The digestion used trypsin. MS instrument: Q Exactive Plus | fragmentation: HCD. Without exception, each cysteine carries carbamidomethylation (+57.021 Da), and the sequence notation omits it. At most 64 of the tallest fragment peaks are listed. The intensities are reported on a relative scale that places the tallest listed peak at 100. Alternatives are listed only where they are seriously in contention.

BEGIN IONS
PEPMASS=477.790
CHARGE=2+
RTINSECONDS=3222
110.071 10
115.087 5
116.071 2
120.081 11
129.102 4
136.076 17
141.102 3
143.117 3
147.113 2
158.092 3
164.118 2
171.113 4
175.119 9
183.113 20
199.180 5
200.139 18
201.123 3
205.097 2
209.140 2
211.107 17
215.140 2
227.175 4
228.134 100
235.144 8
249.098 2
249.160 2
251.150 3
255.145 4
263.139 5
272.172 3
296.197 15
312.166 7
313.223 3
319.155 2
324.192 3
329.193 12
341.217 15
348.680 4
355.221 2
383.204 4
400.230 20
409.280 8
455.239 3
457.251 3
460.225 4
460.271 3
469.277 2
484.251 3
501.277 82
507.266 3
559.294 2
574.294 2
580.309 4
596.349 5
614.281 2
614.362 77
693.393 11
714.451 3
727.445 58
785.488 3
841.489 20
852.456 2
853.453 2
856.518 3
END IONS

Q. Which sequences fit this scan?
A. LNILTAGPR
ID confidence: 99%

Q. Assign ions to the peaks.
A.
- y1-NH3, 158.092
- y1, 175.119
- int(IL-CO), 199.180
- a2, 200.139
- b2-NH3, 211.107
- int(LT), 215.140
- int(IL), 227.175
- b2, 228.134
- y2-NH3, 255.145
- y2, 272.172
- y3-NH3, 312.166
- a3, 313.223
- b3-NH3, 324.192
- y3, 329.193
- b3, 341.217
- y7-H2O++, 355.221
- y4-NH3, 383.204
- y4, 400.230
- parent-NH3++, 469.277
- y5-NH3, 484.251
- y5, 501.277
- y6-H2O, 596.349
- y6, 614.362
- y7, 727.445
- y8, 841.489

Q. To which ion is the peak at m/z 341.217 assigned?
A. The peak at m/z 341.217 is b3: the first 3 residues (LNI), charge 1+.

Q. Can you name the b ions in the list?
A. b2 and b3.

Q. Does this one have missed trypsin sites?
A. Count: 0.

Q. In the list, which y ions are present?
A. y1, y2, y3, y4, y5, y6, y7 and y8.